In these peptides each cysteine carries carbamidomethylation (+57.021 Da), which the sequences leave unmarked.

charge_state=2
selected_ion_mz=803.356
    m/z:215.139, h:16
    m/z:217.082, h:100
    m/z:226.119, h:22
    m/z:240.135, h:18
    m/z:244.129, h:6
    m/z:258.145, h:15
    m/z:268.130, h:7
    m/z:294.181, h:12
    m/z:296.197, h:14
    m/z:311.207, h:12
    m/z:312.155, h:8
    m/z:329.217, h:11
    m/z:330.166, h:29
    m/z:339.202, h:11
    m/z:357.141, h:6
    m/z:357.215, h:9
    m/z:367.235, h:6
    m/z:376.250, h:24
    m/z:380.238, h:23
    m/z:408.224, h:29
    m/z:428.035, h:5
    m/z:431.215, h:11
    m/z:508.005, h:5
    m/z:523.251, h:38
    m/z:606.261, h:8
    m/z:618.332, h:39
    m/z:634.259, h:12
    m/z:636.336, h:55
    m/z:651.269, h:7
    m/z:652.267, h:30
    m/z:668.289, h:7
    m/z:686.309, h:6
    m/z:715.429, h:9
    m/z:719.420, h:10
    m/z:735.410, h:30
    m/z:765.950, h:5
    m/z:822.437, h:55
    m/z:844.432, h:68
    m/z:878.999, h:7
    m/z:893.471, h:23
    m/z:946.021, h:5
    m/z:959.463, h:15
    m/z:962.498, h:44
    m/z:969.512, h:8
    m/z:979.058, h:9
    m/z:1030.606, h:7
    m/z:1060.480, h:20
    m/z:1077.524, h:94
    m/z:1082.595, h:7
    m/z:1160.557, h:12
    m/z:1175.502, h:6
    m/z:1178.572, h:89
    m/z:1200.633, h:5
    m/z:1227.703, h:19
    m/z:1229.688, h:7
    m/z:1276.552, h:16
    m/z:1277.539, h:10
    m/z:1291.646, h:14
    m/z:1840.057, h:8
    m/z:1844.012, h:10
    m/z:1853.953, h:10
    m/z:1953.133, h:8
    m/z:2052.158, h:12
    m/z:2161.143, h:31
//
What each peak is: LT internal at 215.139 | b2+ at 217.082 | ASV-H2O internal at 240.135 | ASV internal at 258.145 | y2+ at 294.181 | b3-H2O+ at 312.155 | b3+ at 330.166 | y3+ at 408.224 | b4+ at 431.215 | y4+ at 523.251 | y5-H2O+ at 618.332 | y5+ at 636.336 | b7-H3PO4+ at 686.309 | y6+ at 735.410 | y7+ at 822.437 | y8+ at 893.471 | y9-H3PO4+ at 962.498 | y9+ at 1060.480 | y10-H3PO4+ at 1077.524 | y10+ at 1175.502 | y11-H3PO4+ at 1178.572 | y11+ at 1276.552 | y12-H3PO4+ at 1291.646
Suggested sequence: SELTDS(ph)ASVLDNFK (0.99)
PTMs: phosphorylation on S6
Chemical formula: C65H105N16O29P
Theoretical neutral mass: 1604.6971 Da
Explained intensity: 60%
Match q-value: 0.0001
Taxon: Homo sapiens

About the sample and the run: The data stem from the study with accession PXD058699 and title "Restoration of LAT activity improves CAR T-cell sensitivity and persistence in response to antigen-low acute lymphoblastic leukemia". The sample derives from Homo sapiens. Proteins were proteolysed with trypsin. Instrument used: Q Exactive HF-X. Peaks come from MaxQuant's processed lists, in which most multiply charged fragments are given as 1+.